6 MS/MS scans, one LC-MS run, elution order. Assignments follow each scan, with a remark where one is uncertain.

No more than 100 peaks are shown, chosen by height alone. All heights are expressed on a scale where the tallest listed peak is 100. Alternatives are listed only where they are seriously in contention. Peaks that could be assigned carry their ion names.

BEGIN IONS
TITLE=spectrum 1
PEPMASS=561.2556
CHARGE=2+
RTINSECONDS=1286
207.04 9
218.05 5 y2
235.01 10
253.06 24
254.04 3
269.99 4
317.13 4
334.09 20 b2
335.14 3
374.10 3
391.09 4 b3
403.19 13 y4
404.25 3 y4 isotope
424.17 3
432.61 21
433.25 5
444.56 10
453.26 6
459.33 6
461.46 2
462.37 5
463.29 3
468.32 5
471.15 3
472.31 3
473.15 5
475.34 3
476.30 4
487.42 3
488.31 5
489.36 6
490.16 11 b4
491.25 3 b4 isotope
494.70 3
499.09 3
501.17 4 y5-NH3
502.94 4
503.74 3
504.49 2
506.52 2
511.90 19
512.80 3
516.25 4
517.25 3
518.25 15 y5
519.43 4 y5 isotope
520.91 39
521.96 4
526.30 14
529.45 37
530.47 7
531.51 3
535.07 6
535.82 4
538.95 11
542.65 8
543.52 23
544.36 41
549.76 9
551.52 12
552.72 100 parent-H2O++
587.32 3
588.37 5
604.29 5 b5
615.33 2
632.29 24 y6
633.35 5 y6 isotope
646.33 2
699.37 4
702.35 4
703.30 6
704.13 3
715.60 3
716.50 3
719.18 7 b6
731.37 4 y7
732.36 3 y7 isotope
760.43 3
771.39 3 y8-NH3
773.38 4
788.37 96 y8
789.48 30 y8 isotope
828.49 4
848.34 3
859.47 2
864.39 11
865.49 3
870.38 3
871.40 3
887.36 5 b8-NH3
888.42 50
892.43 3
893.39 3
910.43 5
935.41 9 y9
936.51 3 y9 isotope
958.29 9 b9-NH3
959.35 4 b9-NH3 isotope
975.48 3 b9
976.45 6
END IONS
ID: WM[Oxidation]GVNN[Deamidated]GQAK (confidence 0.99)
Modified residues: oxidation on M2 and deamidation on N6
Formula: C47H72N14O16S
Explained intensity: 41%

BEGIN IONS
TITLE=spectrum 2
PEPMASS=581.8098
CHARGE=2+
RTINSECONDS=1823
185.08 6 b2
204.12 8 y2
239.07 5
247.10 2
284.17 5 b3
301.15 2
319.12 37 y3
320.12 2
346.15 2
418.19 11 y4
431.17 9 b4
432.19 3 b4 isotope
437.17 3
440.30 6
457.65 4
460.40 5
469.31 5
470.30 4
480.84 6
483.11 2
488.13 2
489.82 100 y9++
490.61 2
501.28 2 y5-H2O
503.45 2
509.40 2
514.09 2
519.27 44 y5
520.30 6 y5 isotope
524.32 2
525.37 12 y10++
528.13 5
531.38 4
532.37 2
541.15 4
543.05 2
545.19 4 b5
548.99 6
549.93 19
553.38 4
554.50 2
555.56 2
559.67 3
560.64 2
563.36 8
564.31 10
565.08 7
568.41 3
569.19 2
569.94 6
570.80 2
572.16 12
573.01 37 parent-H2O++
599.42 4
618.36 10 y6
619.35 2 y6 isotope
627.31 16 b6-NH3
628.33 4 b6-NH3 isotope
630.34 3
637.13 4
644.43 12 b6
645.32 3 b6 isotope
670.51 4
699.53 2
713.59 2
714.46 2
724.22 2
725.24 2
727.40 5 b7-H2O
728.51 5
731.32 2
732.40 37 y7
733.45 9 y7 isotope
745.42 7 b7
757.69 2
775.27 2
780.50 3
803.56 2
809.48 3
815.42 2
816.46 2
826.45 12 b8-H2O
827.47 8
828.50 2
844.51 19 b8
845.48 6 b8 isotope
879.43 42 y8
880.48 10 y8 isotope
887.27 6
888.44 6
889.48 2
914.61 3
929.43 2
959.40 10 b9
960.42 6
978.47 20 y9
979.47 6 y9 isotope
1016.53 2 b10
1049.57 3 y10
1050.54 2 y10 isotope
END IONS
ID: LAVM[Oxidation]NVTVN[Deamidated]GK (confidence 0.99)
Modified residues: oxidation on M4 and deamidation on N9
Formula: C49H87N13O17S
Explained intensity: 68%

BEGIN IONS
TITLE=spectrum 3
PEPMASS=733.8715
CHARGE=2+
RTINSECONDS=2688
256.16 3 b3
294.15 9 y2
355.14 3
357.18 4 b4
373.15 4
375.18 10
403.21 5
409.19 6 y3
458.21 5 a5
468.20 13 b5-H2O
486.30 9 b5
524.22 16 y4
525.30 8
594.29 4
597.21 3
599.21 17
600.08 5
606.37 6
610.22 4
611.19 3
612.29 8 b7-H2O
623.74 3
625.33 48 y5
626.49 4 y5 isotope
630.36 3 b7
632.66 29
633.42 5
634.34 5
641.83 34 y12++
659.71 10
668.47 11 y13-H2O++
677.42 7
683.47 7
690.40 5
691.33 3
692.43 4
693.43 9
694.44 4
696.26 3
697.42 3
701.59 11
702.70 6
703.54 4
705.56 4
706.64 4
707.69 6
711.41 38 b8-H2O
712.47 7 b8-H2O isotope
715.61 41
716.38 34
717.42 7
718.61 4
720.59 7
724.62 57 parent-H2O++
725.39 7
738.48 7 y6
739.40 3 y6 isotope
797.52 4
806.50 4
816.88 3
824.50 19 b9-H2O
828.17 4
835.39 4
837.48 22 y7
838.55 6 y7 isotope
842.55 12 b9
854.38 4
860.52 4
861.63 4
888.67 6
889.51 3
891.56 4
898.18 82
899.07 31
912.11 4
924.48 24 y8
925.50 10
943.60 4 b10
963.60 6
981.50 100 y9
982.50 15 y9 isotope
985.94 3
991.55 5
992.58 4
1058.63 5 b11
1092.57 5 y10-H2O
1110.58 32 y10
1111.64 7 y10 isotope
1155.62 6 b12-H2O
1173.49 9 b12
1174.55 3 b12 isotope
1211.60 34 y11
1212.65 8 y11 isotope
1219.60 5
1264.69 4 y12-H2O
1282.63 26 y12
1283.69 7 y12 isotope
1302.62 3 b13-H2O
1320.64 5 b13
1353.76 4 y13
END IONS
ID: IAATEGSVITDDFK (confidence 0.99)
Modified residues: none
Formula: C64H103N15O24
Explained intensity: 56%

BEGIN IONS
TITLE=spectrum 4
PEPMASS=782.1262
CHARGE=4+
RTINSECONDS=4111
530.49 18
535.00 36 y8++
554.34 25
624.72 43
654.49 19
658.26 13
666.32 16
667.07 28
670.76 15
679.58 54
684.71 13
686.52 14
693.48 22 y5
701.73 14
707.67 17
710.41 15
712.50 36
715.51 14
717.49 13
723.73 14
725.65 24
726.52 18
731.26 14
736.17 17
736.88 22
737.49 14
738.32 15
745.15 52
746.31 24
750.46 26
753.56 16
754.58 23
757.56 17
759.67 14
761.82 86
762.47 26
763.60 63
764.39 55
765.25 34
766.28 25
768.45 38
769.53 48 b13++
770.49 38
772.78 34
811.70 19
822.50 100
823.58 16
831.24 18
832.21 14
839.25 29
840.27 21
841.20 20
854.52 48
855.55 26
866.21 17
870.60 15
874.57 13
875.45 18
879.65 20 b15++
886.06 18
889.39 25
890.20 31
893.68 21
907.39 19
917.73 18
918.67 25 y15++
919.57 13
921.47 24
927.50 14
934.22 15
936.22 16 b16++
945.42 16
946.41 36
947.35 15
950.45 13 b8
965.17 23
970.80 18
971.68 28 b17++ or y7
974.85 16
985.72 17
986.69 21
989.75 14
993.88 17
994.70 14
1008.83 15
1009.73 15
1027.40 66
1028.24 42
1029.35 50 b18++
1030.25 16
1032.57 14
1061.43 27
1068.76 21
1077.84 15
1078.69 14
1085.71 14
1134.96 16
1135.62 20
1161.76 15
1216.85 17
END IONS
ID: TTYKLDIDNPQTM[Oxidation]GYLADPDYYLEIR via the M+1 peak (confidence 0.98)
Modified residues: oxidation on M13
Formula: C140H210N32O47S
Explained intensity: 11%

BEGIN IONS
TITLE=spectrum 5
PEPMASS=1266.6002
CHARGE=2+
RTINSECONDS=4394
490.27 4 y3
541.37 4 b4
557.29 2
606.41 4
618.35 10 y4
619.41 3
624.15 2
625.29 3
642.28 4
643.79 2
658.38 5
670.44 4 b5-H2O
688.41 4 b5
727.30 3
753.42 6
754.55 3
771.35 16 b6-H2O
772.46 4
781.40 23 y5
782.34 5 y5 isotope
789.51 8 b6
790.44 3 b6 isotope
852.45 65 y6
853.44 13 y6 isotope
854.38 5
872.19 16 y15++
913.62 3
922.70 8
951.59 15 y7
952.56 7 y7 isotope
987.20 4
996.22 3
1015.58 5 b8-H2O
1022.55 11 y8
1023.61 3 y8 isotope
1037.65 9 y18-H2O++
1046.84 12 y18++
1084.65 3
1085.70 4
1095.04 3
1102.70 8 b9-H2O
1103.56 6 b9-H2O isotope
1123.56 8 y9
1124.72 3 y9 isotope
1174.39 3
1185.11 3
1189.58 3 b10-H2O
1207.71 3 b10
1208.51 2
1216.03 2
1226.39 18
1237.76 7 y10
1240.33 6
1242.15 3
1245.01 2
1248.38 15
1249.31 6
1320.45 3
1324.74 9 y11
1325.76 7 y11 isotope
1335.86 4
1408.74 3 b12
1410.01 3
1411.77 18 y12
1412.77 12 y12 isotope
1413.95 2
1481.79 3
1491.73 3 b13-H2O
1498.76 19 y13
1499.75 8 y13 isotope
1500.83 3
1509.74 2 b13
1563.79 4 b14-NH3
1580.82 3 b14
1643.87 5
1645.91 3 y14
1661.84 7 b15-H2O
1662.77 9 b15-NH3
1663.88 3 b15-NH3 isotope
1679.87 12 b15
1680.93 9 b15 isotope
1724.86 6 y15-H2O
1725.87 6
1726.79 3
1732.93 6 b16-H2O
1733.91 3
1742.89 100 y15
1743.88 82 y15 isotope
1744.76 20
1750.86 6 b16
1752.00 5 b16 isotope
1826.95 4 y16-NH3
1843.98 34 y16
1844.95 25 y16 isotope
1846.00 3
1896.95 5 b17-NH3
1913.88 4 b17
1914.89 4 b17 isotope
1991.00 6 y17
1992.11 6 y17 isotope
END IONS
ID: YYLTFTPFSSSNTAVAYQWER via the M+1 peak (confidence 0.99)
Modified residues: none
Formula: C119H163N27O35
Explained intensity: 78%

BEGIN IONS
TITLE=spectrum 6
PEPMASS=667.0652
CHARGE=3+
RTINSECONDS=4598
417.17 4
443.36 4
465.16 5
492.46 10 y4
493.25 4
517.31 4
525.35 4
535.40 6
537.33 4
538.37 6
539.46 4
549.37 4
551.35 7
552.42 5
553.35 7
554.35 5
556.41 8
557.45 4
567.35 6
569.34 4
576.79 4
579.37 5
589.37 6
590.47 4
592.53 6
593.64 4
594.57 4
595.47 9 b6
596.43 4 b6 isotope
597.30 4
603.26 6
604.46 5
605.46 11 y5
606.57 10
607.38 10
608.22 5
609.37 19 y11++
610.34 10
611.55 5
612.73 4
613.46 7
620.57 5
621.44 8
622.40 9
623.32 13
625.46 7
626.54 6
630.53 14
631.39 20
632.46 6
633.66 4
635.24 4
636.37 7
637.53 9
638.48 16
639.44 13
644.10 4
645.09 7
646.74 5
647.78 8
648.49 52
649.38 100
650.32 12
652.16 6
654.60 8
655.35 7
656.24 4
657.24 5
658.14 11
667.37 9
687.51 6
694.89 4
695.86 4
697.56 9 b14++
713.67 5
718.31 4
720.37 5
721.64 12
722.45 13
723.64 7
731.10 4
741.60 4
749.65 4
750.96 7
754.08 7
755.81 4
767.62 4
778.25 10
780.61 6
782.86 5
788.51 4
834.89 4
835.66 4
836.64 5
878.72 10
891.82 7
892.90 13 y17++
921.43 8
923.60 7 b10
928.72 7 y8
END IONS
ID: TILGLPGEAAFPLLIGFLR via the M+1 peak (confidence 0.55); or anything else (confidence 0.45)

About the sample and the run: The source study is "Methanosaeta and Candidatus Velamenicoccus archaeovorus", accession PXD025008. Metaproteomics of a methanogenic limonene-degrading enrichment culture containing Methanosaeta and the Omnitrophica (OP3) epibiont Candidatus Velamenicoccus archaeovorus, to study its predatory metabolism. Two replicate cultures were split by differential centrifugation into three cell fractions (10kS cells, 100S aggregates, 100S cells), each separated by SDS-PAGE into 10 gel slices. Conditions of this sample: run type: fraction series; organism: Methanosaeta and Candidatus Velamenicoccus archaeovorus (enrichment culture); material: cells; medium: methanogenic medium with limonene as carbon source; extract: 10 000 S pellet (10kS cells); fraction: gel slice 02. The digest was prepared with trypsin. The instrument in this experiment was LTQ Orbitrap Velos; ions were fragmented by CID. Fragments were measured at unit resolution, so match them within 0.5 m/z.